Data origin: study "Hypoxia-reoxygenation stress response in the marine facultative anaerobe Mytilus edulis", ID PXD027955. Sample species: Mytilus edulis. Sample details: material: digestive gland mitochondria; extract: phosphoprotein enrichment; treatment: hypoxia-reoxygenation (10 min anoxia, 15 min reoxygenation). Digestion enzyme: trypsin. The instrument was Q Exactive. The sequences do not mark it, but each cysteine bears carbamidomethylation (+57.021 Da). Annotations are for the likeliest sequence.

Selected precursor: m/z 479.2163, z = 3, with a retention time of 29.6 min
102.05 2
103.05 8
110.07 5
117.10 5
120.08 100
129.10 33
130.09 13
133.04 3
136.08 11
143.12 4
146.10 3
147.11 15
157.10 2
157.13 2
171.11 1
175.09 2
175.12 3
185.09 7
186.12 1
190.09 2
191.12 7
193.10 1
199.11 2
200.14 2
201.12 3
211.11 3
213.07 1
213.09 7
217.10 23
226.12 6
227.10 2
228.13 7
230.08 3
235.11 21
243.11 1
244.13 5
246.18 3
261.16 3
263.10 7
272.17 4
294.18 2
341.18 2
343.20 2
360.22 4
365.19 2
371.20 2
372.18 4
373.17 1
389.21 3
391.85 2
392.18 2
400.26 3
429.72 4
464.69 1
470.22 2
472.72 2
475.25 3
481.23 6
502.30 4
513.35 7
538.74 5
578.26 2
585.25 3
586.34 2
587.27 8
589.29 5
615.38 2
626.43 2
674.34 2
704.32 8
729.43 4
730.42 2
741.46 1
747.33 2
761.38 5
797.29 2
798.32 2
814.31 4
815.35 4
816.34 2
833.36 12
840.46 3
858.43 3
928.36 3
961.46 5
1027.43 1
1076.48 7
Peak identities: 102.05 [imm(E)], 120.08 [imm(F)], 129.10 [y1-H2O], 130.09 [y1-NH3], 147.11 [y1], 185.09 [DP-CO internal], 213.09 [DP internal], 230.08 [DN internal], 235.11 [a2], 244.13 [DK internal], 246.18 [y2], 263.10 [b2], 341.18 [PDK internal], 343.20 [y3-NH3], 360.22 [y3], 470.22 [PDKE internal], 472.72 [y8-NH3++], 475.25 [y4], 481.23 [y8++], 538.74 [y9++], 578.26 [y10-H2O++], 585.25 [PDKED internal], 587.27 [y10++], 589.29 [y5], 704.32 [y6], 815.35 [y7-H2O], 816.34 [y7-NH3], 833.36 [y7], 961.46 [y8], 1076.48 [y9]
Peptide: FDPDKEDNDNVK
Confidence: 0.99
Formula: C60H90N16O25; Calculated mass: 1434.6263 Da; Error: +0.5 ppm; Intensity explained: 61%; Bond coverage: 10 of 11; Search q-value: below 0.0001; Stretches of unproven order: F1-D2